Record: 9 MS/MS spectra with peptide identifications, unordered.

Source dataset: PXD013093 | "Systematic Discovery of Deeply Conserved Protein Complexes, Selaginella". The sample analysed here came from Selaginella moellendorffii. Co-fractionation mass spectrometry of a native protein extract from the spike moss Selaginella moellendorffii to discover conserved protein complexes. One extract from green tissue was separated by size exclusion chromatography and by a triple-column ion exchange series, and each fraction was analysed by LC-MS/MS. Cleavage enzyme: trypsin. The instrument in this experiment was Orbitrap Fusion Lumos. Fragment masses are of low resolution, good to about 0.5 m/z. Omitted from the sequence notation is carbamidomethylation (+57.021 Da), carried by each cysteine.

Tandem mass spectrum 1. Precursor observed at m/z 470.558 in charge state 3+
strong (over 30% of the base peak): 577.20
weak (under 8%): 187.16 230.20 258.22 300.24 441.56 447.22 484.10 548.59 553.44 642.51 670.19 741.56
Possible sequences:
#1 AWGEYHIYASGR - strong
Calculated monoisotopic mass: 1408.6524 Da
Precursor neutral mass: 1408.652 Da
Residues the ladder does not order: G3-E4, Y5-R12
Fragment annotation: 230.20 = a2; 258.22 = b2; 447.22 = y11^3; 484.10 = y8^2; 577.20 = y10^2; 670.19 = y11^2

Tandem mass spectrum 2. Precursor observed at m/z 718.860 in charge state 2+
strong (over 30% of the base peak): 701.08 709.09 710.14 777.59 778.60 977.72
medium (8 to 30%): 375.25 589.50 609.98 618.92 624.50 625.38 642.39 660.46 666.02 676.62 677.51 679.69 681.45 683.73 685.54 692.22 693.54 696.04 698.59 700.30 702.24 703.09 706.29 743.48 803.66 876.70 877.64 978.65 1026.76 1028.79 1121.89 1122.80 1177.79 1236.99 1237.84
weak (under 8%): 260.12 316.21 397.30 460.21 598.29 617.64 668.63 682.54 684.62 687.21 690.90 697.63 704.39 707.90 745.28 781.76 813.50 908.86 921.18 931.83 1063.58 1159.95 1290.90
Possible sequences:
#1 AEDGSTVTSTIDLK - very strong
Calculated monoisotopic mass: 1435.7042 Da
Precursor neutral mass: 1435.705 Da
Residues the ladder does not order: G4-S5, T10-D12
Fragment annotation: 316.21 = b3; 589.50 = y5; 618.92 = y12^2; 642.39 = b7-18; 660.46 = b7; 676.62 = y6; 677.51 = y6 13C; 683.73 = y13^2; 710.14 = precursor-18^2; 743.48 = b8-18; 777.59 = y7; 778.60 = y7 13C; 876.70 = y8; 877.64 = y8 13C; 977.72 = y9; 978.65 = y9 13C; 1121.89 = y11; 1177.79 = b12; 1290.90 = b13

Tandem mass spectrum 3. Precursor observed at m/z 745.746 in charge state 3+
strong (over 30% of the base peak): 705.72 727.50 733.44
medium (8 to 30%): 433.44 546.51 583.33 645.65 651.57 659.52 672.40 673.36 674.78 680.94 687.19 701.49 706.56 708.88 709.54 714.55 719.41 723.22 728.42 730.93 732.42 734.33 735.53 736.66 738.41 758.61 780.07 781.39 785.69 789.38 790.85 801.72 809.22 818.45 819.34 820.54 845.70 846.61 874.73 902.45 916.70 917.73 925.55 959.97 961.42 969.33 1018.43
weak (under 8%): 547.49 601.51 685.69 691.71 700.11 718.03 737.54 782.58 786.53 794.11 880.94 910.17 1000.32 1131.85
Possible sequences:
#1 AEVSTIAFGLAASTASVILAGGTK - very strong
Calculated monoisotopic mass: 2234.2158 Da
Precursor neutral mass: 2234.216 Da
Residues the ladder does not order: A1-E2, V3-T5, F8-A12, S13-T14, A15-S16, A20-K24
Fragment annotation: 433.44 = y5; 546.51 = y6; 601.51 = b6; 659.52 = y7; 672.40 = b7; 673.36 = b7 13C; 700.11 = y16-18^2; 758.61 = y8; 789.38 = b17^2; 818.45 = y18^2; 845.70 = y9 or b18^2; 874.73 = y19^2; 902.45 = b19^2; 916.70 = y10; 1018.43 = y22^2; 1131.85 = b12

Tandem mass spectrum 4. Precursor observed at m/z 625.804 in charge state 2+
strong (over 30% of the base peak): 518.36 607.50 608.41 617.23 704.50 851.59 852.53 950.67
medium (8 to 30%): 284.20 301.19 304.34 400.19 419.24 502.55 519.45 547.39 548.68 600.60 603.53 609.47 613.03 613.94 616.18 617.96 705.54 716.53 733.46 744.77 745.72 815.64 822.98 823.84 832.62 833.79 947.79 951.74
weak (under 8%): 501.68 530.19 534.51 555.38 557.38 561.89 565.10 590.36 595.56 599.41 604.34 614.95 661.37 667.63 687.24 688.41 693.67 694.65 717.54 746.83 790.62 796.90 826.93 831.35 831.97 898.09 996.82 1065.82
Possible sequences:
#1 WNVFWVDER - very strong
Calculated monoisotopic mass: 1249.5880 Da
Precursor neutral mass: 1249.593 Da
Residues the ladder does not order: W1-N2, E8-R9
Fragment annotation: 284.20 = b2-17; 301.19 = b2; 304.34 = y2; 419.24 = y3; 518.36 = y4; 519.45 = y4 13C; 547.39 = b4; 617.23 = precursor-18^2; 704.50 = y5; 705.54 = y5 13C; 716.53 = b5-17; 733.46 = b5; 832.62 = b6; 833.79 = b6 13C; 851.59 = y6; 852.53 = y6 13C; 950.67 = y7; 951.74 = y7 13C

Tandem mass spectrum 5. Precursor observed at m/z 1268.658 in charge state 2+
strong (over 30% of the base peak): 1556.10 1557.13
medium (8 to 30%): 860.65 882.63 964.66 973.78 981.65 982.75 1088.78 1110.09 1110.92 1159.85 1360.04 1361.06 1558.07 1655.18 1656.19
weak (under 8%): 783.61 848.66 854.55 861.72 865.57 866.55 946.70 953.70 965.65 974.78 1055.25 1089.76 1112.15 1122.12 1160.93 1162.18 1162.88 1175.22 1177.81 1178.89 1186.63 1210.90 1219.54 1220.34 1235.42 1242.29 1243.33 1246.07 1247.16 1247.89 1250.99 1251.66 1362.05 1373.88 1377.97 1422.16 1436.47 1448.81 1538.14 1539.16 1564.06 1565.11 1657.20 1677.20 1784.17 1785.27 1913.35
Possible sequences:
#1 VPQNWQEVPVSIADLGGTEIDLR - strong
Calculated monoisotopic mass: 2535.2969 Da
Precursor neutral mass: 2535.301 Da
Residues the ladder does not order: V1-Q6, P9-V10, S11-I12, G16-R23
Fragment annotation: 854.55 = a7; 860.65 = y8; 861.72 = y8 13C; 865.57 = b7-17; 866.55 = b7-17 13C; 882.63 = b7; 953.70 = a8; 964.66 = b8-17; 965.65 = b8-17 13C; 973.78 = y9; 974.78 = y9 13C; 981.65 = b8; 982.75 = b8 13C; 1088.78 = y10; 1089.76 = y10 13C; 1159.85 = y11 or b10-18; 1177.81 = b10; 1178.89 = b10 13C; 1247.89 = b11-17; 1360.04 = y13 or b12-18; 1377.97 = b12; 1538.14 = y15-18; 1539.16 = y15-18 13C; 1556.10 = y15; 1557.13 = y15 13C; 1564.06 = b14; 1565.11 = b14 13C; 1655.18 = y16; 1656.19 = y16 13C; 1677.20 = b15; 1784.17 = y17; 1785.27 = y17 13C

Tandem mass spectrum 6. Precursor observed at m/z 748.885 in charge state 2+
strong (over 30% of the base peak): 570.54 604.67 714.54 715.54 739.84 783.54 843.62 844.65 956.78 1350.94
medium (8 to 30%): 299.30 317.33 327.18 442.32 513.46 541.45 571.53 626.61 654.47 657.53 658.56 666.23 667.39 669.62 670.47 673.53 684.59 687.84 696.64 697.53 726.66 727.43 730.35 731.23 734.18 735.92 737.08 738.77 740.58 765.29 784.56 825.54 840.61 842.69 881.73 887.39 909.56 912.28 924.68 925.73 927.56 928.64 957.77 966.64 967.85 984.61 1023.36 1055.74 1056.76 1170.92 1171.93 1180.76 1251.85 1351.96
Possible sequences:
#1 YYDVLEGSGPVAVK - very strong
Calculated monoisotopic mass: 1495.7559 Da
Precursor neutral mass: 1495.755 Da
Residues the ladder does not order: P10-V11
Fragment annotation: 299.30 = a2; 317.33 = y3; 327.18 = b2; 442.32 = b3; 513.46 = y5; 541.45 = b4; 570.54 = y6; 571.53 = y6 13C; 654.47 = b5; 657.53 = y7; 658.56 = y7 13C; 714.54 = y8; 715.54 = y8 13C; 739.84 = precursor-18^2; 783.54 = b6; 784.56 = b6 13C; 840.61 = b7; 843.62 = y9; 844.65 = y9 13C; 909.56 = b8-18; 927.56 = b8; 928.64 = b8 13C; 956.78 = y10; 957.77 = y10 13C; 966.64 = b9-18; 984.61 = b9; 1055.74 = y11; 1056.76 = y11 13C; 1170.92 = y12; 1171.93 = y12 13C; 1180.76 = b11; 1251.85 = b12; 1350.94 = b13; 1351.96 = b13 13C

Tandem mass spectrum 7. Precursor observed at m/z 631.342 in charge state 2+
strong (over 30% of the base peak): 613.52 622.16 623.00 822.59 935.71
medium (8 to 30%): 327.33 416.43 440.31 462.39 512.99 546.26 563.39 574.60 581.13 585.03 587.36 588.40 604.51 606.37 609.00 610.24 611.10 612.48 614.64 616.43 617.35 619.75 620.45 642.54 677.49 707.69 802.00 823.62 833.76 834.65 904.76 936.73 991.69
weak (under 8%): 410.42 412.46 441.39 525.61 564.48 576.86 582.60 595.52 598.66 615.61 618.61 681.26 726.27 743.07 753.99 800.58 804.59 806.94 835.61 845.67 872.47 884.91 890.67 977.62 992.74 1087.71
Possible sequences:
#1 GGVIIDSGTSVTR - very strong
Calculated monoisotopic mass: 1260.6674 Da
Precursor neutral mass: 1260.669 Da
Residues the ladder does not order: V3-I4, S10-T12
Fragment annotation: 327.33 = b4; 412.46 = a5; 440.31 = b5; 441.39 = b5 13C; 462.39 = y4; 563.39 = y5; 564.48 = y5 13C; 574.60 = y11^2; 620.45 = y6; 622.16 = precursor-18^2; 642.54 = b7; 707.69 = y7; 800.58 = b9; 804.59 = y8-18; 822.59 = y8; 823.62 = y8 13C; 935.71 = y9; 936.73 = y9 13C; 1087.71 = b12

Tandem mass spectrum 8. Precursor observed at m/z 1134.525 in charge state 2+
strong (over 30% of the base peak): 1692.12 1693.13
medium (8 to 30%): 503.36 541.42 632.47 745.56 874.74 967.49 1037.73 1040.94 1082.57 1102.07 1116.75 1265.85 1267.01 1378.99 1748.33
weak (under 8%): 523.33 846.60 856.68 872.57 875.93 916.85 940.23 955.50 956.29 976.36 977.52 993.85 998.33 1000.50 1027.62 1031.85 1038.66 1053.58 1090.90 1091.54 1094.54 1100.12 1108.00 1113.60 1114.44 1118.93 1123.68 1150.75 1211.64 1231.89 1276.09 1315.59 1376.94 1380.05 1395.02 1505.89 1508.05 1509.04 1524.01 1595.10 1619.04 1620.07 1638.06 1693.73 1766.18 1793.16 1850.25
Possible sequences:
#1 TSETGTPSELDLYEIEGPDSK - very strong
Calculated monoisotopic mass: 2267.0329 Da
Precursor neutral mass: 2267.035 Da
Residues the ladder does not order: T1-S2, G17-K21
Fragment annotation: 503.36 = y5; 632.47 = y6; 745.56 = y7; 856.68 = y8-18; 872.57 = b9-18; 874.74 = y8; 875.93 = y8 13C; 976.36 = y18^2; 1037.73 = y9; 1038.66 = y9 13C; 1040.94 = y19^2; 1118.93 = b11; 1150.75 = y10; 1231.89 = b12; 1265.85 = y11; 1267.01 = y11 13C; 1376.94 = b13-18; 1378.99 = y12; 1380.05 = y12 13C; 1395.02 = b13; 1505.89 = b14-18; 1508.05 = y13; 1509.04 = y13 13C; 1524.01 = b14; 1595.10 = y14; 1619.04 = b15-18; 1620.07 = b15-18 13C; 1692.12 = y15; 1693.13 = y15 13C; 1766.18 = b16; 1793.16 = y16; 1850.25 = y17

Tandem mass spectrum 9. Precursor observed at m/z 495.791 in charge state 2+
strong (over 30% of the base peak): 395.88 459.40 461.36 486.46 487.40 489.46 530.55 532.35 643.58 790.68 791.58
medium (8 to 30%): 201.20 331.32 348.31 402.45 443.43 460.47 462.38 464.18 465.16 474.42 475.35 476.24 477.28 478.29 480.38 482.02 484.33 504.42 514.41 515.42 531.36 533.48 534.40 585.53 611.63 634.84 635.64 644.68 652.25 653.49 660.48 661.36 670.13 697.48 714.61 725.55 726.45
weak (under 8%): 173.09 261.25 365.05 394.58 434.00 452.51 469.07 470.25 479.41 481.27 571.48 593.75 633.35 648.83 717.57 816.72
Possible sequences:
#1 SLFLAGAGVR - very strong
Calculated monoisotopic mass: 989.5658 Da
Precursor neutral mass: 989.567 Da
Residues the ladder does not order: none
Fragment annotation: 201.20 = b2; 331.32 = y3; 348.31 = b3; 395.88 = y8^2; 402.45 = y4; 443.43 = b4-18; 452.51 = y9^2; 459.40 = y5; 460.47 = y5 13C; 461.36 = b4; 462.38 = b4 13C; 504.42 = a5; 514.41 = b5-18; 530.55 = y6; 531.36 = y6 13C; 532.35 = b5; 533.48 = b5 13C; 571.48 = b6-18; 643.58 = y7; 644.68 = y7 13C; 660.48 = b7; 717.57 = b8; 790.68 = y8; 791.58 = y8 13C; 816.72 = b9